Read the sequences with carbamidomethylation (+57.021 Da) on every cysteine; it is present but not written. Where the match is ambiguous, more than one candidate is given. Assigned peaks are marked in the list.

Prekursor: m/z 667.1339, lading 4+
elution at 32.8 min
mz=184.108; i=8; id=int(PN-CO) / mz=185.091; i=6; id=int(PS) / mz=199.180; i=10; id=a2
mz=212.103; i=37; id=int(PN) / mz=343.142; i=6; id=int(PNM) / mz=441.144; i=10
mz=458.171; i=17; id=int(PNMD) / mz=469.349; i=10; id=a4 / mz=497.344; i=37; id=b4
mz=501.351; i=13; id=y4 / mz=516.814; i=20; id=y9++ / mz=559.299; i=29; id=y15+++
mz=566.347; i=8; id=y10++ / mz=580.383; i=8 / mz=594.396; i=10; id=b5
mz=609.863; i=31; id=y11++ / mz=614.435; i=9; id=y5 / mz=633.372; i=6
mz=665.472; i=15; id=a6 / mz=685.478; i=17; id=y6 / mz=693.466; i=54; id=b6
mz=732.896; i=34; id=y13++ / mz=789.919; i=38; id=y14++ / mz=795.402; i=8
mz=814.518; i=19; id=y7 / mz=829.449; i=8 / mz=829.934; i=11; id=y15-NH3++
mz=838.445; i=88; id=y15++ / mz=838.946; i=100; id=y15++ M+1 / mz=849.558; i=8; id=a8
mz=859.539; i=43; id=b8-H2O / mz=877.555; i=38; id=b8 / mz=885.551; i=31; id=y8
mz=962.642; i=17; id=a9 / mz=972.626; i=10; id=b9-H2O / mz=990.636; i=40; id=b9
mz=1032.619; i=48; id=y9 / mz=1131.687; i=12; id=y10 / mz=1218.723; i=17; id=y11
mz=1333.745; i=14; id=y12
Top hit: ILNK[Dimethyl]PVPSLPNMDSVFAEAIAK[Dimethyl]VR (good)
Molecular formula: C122H205N31O33S; Precursor mass error: +1.1 ppm; Share of listed intensity explained: 96%; Bond coverage: 16 of 23; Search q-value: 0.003; Protein's organism: Mus musculus; Neutral mass: 2664.506 Da; Order not shown by the fragments: I1-K4, P7-S8, A21-R24

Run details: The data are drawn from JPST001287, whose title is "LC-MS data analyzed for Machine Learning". The sample was sourced from Mus musculus. Recorded for this sample: strain: C57BL/6; material: liver; health: healthy adult male; extract: tryptic and Lys-C peptides; mix: light and heavy dimethyl-labelled liver digest 1:1. Protease: trypsin. Acquisition instrument: Q Exactive.